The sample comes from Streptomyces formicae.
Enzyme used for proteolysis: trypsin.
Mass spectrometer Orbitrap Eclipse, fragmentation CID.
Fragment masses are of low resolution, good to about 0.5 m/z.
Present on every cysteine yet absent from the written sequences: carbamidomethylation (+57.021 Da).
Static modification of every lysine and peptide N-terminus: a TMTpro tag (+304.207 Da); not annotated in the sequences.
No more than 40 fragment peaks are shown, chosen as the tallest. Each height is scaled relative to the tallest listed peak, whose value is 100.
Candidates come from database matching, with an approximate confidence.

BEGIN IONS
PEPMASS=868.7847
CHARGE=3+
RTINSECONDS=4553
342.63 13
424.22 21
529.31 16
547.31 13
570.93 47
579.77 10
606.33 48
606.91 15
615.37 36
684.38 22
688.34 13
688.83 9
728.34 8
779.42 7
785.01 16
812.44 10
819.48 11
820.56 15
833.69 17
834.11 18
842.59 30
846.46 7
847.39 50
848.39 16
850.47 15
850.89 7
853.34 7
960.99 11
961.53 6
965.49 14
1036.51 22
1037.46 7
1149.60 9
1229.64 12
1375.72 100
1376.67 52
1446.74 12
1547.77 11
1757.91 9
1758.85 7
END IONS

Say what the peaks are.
[(779.42, "y6+"), (850.47, "y7+ +A"), (965.49, "y8+ +D"), (1036.51, "y9+ +A"), (1149.60, "y10+ +L"), (1375.72, "y12+ +PE"), (688.34, "y12++"), (1446.74, "y13+ +A"), (1547.77, "y14+ +T"), (1757.91, "y16+ +PL"), (960.99, "y17++ +Y"), (547.31, "b3+ +NGA"), (684.38, "b4+ +H"), (342.63, "b4++"), (847.39, "b5+ +Y"), (424.22, "b5++"), (579.77, "b8++ +PLT"), (1229.64, "b9+ +A"), (615.37, "b9++"), (728.34, "b11++ +PE"), (785.01, "b12++ +L"), (820.56, "b13++ +A"), (570.93, "b8-H2O++"), (606.33, "b9-H2O++"), (819.48, "a5+"), (529.31, "b3-H2O+ or b7++"), (848.39, "b5+ 13C"), (1037.46, "y9+ 13C"), (1376.67, "y12+ 13C"), (1758.85, "y16+ 13C")]

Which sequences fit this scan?
NGAHYPLTAPELADAQETFVR
Chance of being right: 0.99

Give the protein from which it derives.
Methionine synthase (KY5_1460c, A0A291Q4M2), residues 289 to 309.

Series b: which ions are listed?
b3, b4, b5, b8, b9, b11, b12 and b13.

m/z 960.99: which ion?
The ion at m/z 960.99 is y17++, corresponding to the last 17 residues (YPLTAPELADAQETFVR), charge 2+.

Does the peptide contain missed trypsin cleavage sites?
Missed cleavages: none.